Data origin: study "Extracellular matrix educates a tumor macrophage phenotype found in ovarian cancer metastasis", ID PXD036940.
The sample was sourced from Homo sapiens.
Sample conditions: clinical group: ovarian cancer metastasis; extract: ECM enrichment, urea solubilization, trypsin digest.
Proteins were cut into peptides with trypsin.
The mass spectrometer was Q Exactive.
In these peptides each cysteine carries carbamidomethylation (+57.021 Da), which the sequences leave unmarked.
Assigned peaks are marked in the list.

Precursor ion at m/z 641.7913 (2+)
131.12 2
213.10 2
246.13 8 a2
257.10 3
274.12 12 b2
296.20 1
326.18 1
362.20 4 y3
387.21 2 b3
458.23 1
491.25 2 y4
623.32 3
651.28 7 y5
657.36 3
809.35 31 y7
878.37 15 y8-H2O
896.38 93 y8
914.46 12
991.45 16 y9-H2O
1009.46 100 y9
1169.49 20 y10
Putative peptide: ICLSGTCENTK [high, 99%]
PTMs: only the fixed ones
Molecular formula: C50H87N15O20S2
Error: -1.0 ppm
Share of listed intensity explained: 91%
Cleavages seen: 7 of 10
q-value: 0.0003
Precursor neutral mass: 1281.568 Da